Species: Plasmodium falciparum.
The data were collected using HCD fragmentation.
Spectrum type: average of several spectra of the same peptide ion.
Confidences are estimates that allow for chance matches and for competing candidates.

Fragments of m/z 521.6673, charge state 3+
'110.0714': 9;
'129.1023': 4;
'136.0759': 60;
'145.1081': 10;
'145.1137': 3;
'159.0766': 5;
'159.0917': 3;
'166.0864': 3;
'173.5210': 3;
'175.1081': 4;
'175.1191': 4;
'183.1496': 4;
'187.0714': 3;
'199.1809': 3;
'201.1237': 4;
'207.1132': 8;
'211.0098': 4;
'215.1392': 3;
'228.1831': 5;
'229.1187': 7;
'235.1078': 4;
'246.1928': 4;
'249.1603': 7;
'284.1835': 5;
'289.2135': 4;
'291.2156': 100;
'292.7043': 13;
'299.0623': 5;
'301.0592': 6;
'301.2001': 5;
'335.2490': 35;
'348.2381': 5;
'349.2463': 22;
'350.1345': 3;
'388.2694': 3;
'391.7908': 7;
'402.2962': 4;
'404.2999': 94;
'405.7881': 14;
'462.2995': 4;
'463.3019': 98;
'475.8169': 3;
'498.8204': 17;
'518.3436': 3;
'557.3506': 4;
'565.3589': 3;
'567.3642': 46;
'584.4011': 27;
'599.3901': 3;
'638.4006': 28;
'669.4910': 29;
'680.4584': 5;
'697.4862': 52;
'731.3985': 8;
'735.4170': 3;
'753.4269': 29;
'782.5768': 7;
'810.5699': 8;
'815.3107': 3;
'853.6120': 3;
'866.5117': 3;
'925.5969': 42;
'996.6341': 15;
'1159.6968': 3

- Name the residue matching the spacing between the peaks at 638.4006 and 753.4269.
  The two peaks differ by 115.0263; this matches aspartate (D), residue mass 115.0269.

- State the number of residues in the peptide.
  Its length is 11 residues.

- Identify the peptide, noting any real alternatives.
  [iTRAQ4plex]-RILGLLDAYLK[iTRAQ4plex]
Chance of being right: 99%
Close rivals: n/a

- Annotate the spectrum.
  [(136.0759, "imm. Y"), (145.1081, "tag ion"), (159.0766, "int(DA-CO)"), (187.0714, "int(DA)"), (201.1237, "int(LD-CO)"), (207.1132, "int(AY-CO)"), (229.1187, "int(LD)"), (235.1078, "int(AY)"), (284.1835, "y3 2+"), (291.2156, "y1"), (292.7043, "b4 2+"), (349.2463, "b5 2+"), (350.1345, "int(DAY)"), (404.2999, "y2"), (405.7881, "b6 2+"), (463.3019, "b7 2+"), (498.8204, "b8 2+"), (567.3642, "y3"), (584.4011, "b4"), (638.4006, "y4"), (669.4910, "a5"), (680.4584, "b5-NH3"), (697.4862, "b5"), (735.4170, "y5-H2O"), (753.4269, "y5"), (782.5768, "a6"), (810.5699, "b6"), (866.5117, "y6"), (925.5969, "b7"), (996.6341, "b8"), (1159.6968, "b9")]

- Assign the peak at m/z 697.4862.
  The ion at m/z 697.4862 is b5, corresponding to the first 5 residues (RILGL), charge 1+.

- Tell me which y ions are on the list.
  y1, y2, y3, y4, y5 and y6.